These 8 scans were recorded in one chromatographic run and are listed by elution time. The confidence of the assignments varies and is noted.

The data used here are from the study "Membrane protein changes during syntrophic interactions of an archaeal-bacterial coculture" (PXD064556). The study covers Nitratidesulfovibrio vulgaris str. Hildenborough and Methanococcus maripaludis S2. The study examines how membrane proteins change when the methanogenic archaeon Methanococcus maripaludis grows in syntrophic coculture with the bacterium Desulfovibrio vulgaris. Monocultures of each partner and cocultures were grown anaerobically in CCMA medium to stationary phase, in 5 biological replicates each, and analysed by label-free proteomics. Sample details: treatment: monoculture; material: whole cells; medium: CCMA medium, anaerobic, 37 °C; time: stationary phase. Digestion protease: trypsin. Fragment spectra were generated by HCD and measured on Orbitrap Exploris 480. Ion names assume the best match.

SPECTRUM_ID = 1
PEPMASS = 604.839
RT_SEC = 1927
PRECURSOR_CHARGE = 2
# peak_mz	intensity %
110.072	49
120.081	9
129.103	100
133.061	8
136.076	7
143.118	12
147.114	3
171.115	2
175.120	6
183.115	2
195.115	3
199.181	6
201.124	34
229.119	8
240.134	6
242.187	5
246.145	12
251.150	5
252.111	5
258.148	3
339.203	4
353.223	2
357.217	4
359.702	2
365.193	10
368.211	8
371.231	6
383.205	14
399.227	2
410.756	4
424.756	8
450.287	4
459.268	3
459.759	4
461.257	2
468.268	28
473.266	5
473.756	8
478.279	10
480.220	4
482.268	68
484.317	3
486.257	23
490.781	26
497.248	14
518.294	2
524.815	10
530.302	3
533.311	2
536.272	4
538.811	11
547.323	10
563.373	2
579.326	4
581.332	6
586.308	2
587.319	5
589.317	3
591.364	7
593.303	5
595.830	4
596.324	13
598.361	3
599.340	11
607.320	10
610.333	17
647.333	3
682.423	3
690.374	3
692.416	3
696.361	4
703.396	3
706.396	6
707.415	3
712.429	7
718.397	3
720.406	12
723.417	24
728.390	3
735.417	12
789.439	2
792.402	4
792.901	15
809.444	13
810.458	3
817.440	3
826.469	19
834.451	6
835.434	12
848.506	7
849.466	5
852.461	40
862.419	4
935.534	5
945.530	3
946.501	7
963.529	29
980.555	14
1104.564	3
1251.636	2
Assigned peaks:
| m/z | ion |
|---|---|
| 133.061 | y1 |
| 246.145 | y2 |
| 383.205 | y3 |
| 497.248 | y4 |
| 610.333 | y5 |
| 723.417 | y6 |
| 852.461 | y7 |
| 980.555 | y8 |
| 490.781 | y8^2+ |
| 547.323 | y9^2+ |
| 229.119 | b2 |
| 357.217 | b3 |
| 486.257 | b4 |
| 599.340 | b5 |
| 712.429 | b6 |
| 826.469 | b7 |
| 963.529 | b8 |
| 482.268 | b8^2+ |
| 538.811 | b9^2+ |
| 365.193 | y3-18 |
| 480.220 | y4-17 |
| 593.303 | y5-17 |
| 706.396 | y6-17 |
| 834.451 | y7-18 |
| 835.434 | y7-17 |
| 339.203 | b3-18 |
| 581.332 | b5-18 |
| 809.444 | b7-17 |
| 946.501 | b8-17 |
| 473.266 | b8-18^2+ |
| 473.756 | b8-17^2+ |
| 530.302 | b9-17^2+ |
| 201.124 | a2 |
| 935.534 | a8 |
| 595.830 | p-18^2+ |
| 596.324 | p-17^2+ |
| 240.134 | internal KE-18 |
| 242.187 | internal LK |
| 251.150 | internal HI |
| 252.111 | internal NH |
| 258.148 | internal KE |
| 371.231 | internal LKE |
| 478.279 | internal ILNH |
| 484.317 | internal LKEI |
| 110.072 | imm. H |
Peptide: DLKEILNHIN, 0.99
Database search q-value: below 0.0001
Taxon: Methanococcus maripaludis
Neutral mass: 1207.663 Da
Residues the ladder does not order: none

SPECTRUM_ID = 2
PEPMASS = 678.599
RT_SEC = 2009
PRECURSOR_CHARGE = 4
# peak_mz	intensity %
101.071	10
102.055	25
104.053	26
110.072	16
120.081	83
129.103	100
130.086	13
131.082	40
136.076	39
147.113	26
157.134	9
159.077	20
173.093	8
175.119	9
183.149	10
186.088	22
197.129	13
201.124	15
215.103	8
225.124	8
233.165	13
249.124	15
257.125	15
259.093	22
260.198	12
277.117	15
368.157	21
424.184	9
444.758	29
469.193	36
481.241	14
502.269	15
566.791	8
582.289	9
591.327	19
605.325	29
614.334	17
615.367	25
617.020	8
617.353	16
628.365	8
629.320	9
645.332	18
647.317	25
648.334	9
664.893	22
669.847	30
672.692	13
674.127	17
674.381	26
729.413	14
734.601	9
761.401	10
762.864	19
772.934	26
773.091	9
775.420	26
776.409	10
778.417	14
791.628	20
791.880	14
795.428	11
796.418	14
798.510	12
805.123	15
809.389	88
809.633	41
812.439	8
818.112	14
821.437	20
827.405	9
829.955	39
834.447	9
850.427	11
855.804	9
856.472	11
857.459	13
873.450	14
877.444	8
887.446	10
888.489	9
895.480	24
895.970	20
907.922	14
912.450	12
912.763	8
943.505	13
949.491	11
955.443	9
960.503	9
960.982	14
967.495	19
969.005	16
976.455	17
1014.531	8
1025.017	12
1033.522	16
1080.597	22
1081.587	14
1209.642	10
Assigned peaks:
| m/z | ion |
|---|---|
| 147.113 | y1 |
| 260.198 | y2 |
| 798.510 | y7 |
| 615.367 | y11^2+ |
| 664.893 | y12^2+ |
| 729.413 | y13^2+ |
| 772.934 | y14^2+ |
| 829.955 | y15^2+ |
| 895.480 | y16^2+ |
| 969.005 | y17^2+ |
| 1033.522 | y18^2+ |
| 129.103 | y1-18 |
| 130.086 | y1-17 |
| 821.437 | y15-17^2+ |
| 960.503 | y17-17^2+ |
| 1025.017 | y18-17^2+ |
| 368.157 | b4-18 |
| 481.241 | b5-18 |
| 102.055 | a1 |
| 173.093 | a2 |
| 257.125 | internal AGQ |
| 101.071 | imm. Q |
| 104.053 | imm. M |
| 120.081 | imm. F |
Peptide: EAGQLFEFMNSEVSSEKPKEAIIK, 0.90
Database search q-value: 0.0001
Taxon: Methanococcus maripaludis
Neutral mass: 2710.367 Da
Residues the ladder does not order: E1-F6, S14-K17, P18-I22

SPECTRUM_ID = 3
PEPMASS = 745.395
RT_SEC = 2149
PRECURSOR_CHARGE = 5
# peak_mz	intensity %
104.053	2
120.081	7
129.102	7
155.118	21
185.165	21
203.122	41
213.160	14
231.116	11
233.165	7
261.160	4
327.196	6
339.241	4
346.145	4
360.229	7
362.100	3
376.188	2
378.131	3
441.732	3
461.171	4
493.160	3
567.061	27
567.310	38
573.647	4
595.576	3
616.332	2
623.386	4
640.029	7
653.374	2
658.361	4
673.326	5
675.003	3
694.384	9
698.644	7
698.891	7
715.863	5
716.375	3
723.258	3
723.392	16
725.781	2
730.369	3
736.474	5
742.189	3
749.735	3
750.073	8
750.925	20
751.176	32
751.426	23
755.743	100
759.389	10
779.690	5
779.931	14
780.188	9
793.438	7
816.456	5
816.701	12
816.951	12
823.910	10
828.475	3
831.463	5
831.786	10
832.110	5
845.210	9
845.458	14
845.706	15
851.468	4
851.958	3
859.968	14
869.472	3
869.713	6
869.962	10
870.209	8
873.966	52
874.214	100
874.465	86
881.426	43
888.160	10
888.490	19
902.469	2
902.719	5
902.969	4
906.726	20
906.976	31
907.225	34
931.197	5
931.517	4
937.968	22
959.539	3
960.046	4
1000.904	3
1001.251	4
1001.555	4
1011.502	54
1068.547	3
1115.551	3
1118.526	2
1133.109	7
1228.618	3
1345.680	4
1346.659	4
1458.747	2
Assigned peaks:
| m/z | ion |
|---|---|
| 327.196 | y5^2+ |
| 441.732 | y7^2+ |
| 1011.502 | y8 |
| 859.968 | y14^2+ |
| 573.647 | y14^3+ |
| 959.539 | y16^2+ |
| 640.029 | y16^3+ |
| 694.384 | y17^3+ |
| 723.392 | y18^3+ |
| 1133.109 | y19^2+ |
| 755.743 | y19^3+ |
| 793.438 | y20^3+ |
| 831.463 | y21^3+ |
| 888.160 | y23^3+ |
| 1000.904 | y26^3+ |
| 231.116 | b2 |
| 346.145 | b3 |
| 461.171 | b4 |
| 723.258 | b6 |
| 1118.526 | b10 |
| 673.326 | b12^2+ |
| 1458.747 | b13 |
| 851.468 | y14-17^2+ |
| 203.122 | a2 |
| 339.241 | internal PLK |
| 362.100 | internal MDD |
| 378.131 | internal DDF |
| 493.160 | internal DDFD |
| 623.386 | internal PLKGLN |
| 104.053 | imm. M |
| 120.081 | imm. F |
| 888.490 | y23^3+ isotope |
| 960.046 | y16^2+ isotope |
Peptide: VMDDFDPLKGLNLPSYAKPIVLREENDRPQPR, 0.99
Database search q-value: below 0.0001
Taxon: Methanococcus maripaludis
Neutral mass: 3721.939 Da
Residues the ladder does not order: V1-M2, F5-D6, P7-K9, A17-K18, P19-E24, N26-D27, R28-R32

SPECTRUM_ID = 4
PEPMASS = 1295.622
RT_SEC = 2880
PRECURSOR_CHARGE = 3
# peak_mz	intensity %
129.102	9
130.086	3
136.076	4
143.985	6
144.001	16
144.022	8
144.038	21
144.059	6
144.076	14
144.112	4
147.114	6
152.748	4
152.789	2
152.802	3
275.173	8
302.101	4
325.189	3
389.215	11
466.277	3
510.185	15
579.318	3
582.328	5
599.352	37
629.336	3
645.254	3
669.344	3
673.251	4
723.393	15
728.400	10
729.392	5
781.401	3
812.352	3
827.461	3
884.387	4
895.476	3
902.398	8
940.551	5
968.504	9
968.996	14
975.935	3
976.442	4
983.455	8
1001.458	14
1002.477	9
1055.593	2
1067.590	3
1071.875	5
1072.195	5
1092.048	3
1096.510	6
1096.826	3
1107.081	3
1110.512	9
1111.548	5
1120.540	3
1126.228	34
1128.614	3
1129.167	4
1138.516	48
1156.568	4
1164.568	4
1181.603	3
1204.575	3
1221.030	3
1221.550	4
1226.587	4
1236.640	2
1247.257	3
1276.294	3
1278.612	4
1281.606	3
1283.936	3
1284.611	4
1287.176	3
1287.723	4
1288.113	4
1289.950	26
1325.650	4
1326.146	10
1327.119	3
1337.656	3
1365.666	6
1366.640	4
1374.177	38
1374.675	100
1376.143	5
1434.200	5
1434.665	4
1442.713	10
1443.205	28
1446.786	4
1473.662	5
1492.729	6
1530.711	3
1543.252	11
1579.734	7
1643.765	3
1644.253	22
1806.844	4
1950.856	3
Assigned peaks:
| m/z | ion |
|---|---|
| 147.114 | y1 |
| 275.173 | y3 |
| 389.215 | y4 |
| 599.352 | y6 |
| 728.400 | y7 |
| 827.461 | y8 |
| 940.551 | y9 |
| 1055.593 | y10 |
| 723.393 | y13^2+ |
| 968.504 | y17^2+ |
| 1325.650 | y23^2+ |
| 1374.177 | y24^2+ |
| 1442.713 | y25^2+ |
| 510.185 | b5 |
| 673.251 | b6 |
| 902.398 | b8 |
| 1001.458 | b9 |
| 1138.516 | b10 |
| 1643.765 | b28^2+ |
| 129.102 | y1-18 |
| 130.086 | y1-17 |
| 582.328 | y6-17 |
| 1365.666 | y24-17^2+ |
| 1434.200 | y25-17^2+ |
| 884.387 | b8-18 |
| 983.455 | b9-18 |
| 645.254 | a6 |
| 1289.950 | p-17^3+ |
| 302.101 | internal GED |
| 325.189 | internal PLN |
| 466.277 | internal KTVH |
| 136.076 | imm. Y |
| 1326.146 | y23^2+ isotope |
| 1374.675 | y24^2+ isotope |
| 1443.205 | y25^2+ isotope |
Peptide: (pyro)-QPGEDYKTVHPPLEEMDFVEDYARDLVEPLNGAK, 0.90
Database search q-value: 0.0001
Taxon: Methanococcus maripaludis
Neutral mass: 3883.844 Da
Residues the ladder does not order: Q1-D5, K7-T8, P12-D17, F18-D21, Y22-R24, P29-L30, G32-A33

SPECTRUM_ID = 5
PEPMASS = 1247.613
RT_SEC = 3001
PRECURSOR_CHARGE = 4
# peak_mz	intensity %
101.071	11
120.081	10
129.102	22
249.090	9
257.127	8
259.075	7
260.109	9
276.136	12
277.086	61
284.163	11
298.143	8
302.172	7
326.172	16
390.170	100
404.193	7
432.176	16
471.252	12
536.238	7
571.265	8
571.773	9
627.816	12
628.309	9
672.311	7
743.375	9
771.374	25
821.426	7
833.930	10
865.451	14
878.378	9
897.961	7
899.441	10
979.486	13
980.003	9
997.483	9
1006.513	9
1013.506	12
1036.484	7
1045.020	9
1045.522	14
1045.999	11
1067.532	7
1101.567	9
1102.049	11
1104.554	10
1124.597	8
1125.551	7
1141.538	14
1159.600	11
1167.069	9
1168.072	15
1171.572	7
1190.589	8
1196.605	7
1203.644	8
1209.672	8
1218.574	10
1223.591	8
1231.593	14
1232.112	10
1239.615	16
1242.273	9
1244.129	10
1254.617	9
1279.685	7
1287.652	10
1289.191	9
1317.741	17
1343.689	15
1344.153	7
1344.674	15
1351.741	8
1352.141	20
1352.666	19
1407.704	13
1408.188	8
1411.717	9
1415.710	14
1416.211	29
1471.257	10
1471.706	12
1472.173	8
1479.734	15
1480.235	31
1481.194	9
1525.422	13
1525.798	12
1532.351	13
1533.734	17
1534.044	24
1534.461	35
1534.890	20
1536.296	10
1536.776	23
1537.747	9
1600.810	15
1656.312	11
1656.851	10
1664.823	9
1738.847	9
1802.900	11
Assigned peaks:
| m/z | ion |
|---|---|
| 536.238 | y4 |
| 1006.513 | y8 |
| 833.930 | y13^2+ |
| 897.961 | y14^2+ |
| 979.486 | y15^2+ |
| 1045.020 | y16^2+ |
| 1101.567 | y17^2+ |
| 1167.069 | y18^2+ |
| 1287.652 | y20^2+ |
| 1415.710 | y22^2+ |
| 1479.734 | y23^2+ |
| 1536.296 | y24^2+ |
| 277.086 | b2 |
| 390.170 | b3 |
| 672.311 | b6 |
| 771.374 | b7 |
| 899.441 | b8 |
| 1141.538 | b10 |
| 1254.617 | b11 |
| 129.102 | y1-18 |
| 260.109 | y4-17^2+ |
| 1036.484 | y16-17^2+ |
| 259.075 | b2-18 |
| 326.172 | b3-64 |
| 249.090 | a2 |
| 743.375 | a7 |
| 404.193 | internal QFQ |
| 101.071 | imm. Q |
| 120.081 | imm. F |
| 1045.522 | y16^2+ isotope |
| 1416.211 | y22^2+ isotope |
| 1480.235 | y23^2+ isotope |
Peptide: M(ox)ELPANVQNQLMQFQQLQQQLQMIMYQKQQFETQLKEMEK, 0.90
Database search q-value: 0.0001
Taxon: Methanococcus maripaludis
Neutral mass: 4986.423 Da
Residues the ladder does not order: M1-E2, P4-N6, N9-Q10, M12-Q16, L21-Q22, K28-E32, T33-K36, E37-K40

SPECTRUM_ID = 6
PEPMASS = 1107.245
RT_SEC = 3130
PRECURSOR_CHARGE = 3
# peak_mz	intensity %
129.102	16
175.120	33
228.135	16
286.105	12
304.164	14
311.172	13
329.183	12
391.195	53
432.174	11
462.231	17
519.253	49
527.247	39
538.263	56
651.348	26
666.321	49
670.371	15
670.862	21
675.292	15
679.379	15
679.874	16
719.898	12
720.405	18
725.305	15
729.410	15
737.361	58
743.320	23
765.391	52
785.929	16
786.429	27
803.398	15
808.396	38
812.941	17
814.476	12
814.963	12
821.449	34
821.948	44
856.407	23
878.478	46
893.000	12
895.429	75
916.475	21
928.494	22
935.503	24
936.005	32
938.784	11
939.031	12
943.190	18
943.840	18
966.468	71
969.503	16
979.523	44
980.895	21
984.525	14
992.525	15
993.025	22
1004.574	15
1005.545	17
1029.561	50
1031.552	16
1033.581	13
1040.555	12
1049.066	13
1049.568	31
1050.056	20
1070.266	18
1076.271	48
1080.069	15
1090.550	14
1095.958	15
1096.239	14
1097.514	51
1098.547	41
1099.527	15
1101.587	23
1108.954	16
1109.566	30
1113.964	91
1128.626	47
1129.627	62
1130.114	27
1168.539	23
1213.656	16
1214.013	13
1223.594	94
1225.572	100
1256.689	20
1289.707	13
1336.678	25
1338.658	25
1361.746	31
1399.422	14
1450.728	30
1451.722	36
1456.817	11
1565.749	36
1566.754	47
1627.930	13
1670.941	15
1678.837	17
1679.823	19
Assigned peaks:
| m/z | ion |
|---|---|
| 175.120 | y1 |
| 304.164 | y2 |
| 391.195 | y3 |
| 538.263 | y4 |
| 651.348 | y5 |
| 765.391 | y6 |
| 878.478 | y7 |
| 979.523 | y8 |
| 1223.594 | y10 |
| 1336.678 | y11 |
| 1450.728 | y12 |
| 1565.749 | y13 |
| 1678.837 | y14 |
| 432.174 | b4 |
| 675.292 | b6 |
| 803.398 | b7 |
| 916.475 | b8 |
| 1029.561 | b9 |
| 1128.626 | b10 |
| 1256.689 | b11 |
| 1456.817 | b13 |
| 785.929 | b14^2+ |
| 821.449 | b15^2+ |
| 935.503 | b17^2+ |
| 992.525 | b18^2+ |
| 1049.066 | b19^2+ |
| 1090.550 | y9-18 |
| 286.105 | b3-18 |
| 670.371 | b12-18^2+ |
| 670.862 | b12-17^2+ |
| 719.898 | b13-18^2+ |
| 1040.555 | b19-17^2+ |
| 311.172 | internal VQT-18 |
| 329.183 | internal VQT |
| 720.405 | b13-18^2+ isotope |
| 786.429 | b14^2+ isotope |
| 821.948 | b15^2+ isotope |
| 936.005 | b17^2+ isotope |
| 993.025 | b18^2+ isotope |
| 1049.568 | b19^2+ isotope |
| 1129.627 | b10 isotope |
| 1451.722 | y12 isotope |
| 1566.754 | y13 isotope |
Peptide: SSEQKDKLIVQTVNALDNLDETLNLFSER, 0.99
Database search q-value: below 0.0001
Taxon: Methanococcus maripaludis
Neutral mass: 3318.713 Da
Residues the ladder does not order: S1-Q4, K5-D6, T12-V13, D20-E21

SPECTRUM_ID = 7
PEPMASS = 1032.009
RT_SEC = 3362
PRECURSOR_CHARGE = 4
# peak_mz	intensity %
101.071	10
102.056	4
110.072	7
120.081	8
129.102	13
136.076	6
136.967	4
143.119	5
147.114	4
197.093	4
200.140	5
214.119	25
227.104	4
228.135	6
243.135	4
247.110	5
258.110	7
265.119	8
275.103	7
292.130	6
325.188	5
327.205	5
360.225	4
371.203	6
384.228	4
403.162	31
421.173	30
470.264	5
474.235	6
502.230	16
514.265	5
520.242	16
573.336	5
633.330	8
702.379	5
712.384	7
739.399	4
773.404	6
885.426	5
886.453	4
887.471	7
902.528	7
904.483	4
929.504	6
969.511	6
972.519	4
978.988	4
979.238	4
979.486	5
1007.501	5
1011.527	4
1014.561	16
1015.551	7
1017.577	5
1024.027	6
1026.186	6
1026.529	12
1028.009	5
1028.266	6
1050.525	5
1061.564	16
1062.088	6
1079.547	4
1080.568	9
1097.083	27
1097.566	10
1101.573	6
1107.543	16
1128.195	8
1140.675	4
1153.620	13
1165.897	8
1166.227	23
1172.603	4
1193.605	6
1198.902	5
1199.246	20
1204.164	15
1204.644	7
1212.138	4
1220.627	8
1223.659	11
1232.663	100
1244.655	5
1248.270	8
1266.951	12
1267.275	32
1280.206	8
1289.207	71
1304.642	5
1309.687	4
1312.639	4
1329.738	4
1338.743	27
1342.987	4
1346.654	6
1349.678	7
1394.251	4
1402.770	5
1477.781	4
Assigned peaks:
| m/z | ion |
|---|---|
| 147.114 | y1 |
| 371.203 | y3 |
| 470.264 | y4 |
| 712.384 | y7 |
| 972.519 | y9 |
| 1101.573 | y10 |
| 1172.603 | y11 |
| 1309.687 | y12 |
| 885.426 | y16^2+ |
| 1128.195 | y29^3+ |
| 1165.897 | y30^3+ |
| 1198.902 | y31^3+ |
| 1266.951 | y33^3+ |
| 1304.642 | y34^3+ |
| 214.119 | b2 |
| 327.205 | b3 |
| 384.228 | b4 |
| 1204.644 | b11 |
| 129.102 | y1-18 |
| 197.093 | b2-17 |
| 514.265 | b5-17 |
| 102.056 | imm. E |
| 110.072 | imm. H |
| 120.081 | imm. F |
| 1166.227 | y30^3+ isotope |
| 1199.246 | y31^3+ isotope |
| 1267.275 | y33^3+ isotope |
Peptide: VNLGFVIAEFNRDLTFMMEKMAEEHAEFLGANVSHK, 0.90
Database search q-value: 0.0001
Taxon: Methanococcus maripaludis
Neutral mass: 4124.007 Da
Residues the ladder does not order: V1-N2, A8-N11, R12-K20, M21-E24, F28-L29, G30-N32, S34-H35
Likely interfering peptide: EYQVLGTLAAIELAFKELGYNAEGGVAAAK, 3+, precursor 1032.89. Ions: y4 360.225, b3 421.173, b4 520.242, y7 573.336, b5 633.330, y8 702.379, b8 904.483, y11 1050.525, y12 1107.543, y13 1220.627, y14 1349.678, y15 1477.781

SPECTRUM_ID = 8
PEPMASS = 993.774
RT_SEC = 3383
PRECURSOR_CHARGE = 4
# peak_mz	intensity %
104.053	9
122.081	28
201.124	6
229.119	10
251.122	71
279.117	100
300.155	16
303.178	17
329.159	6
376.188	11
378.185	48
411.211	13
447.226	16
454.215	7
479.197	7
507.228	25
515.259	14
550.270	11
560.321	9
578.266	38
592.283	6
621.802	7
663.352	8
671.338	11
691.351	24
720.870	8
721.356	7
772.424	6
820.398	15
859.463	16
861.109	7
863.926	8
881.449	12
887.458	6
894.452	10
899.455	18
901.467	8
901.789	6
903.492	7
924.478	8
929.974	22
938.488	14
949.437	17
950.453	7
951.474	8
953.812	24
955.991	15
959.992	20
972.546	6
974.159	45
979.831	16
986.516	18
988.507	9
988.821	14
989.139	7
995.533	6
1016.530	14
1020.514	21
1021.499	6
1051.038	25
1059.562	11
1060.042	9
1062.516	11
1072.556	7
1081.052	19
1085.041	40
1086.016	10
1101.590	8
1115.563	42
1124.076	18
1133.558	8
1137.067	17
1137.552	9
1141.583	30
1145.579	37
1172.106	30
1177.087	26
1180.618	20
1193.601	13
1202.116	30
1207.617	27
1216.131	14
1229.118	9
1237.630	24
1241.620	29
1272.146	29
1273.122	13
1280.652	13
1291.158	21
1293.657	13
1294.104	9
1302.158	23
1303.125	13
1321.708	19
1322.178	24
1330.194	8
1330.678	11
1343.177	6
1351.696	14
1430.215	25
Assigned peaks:
| m/z | ion |
|---|---|
| 772.424 | y7 |
| 859.463 | y8 |
| 972.546 | y9 |
| 1101.590 | y10 |
| 621.802 | b11^2+ |
| 671.338 | b12^2+ |
| 720.870 | b13^2+ |
| 104.053 | imm. M |
Peptide: IVVNKTNEDNDVVVVTSAMTQVTNSLVEISAQALDVR, 0.60
Neutral mass: 3971.067 Da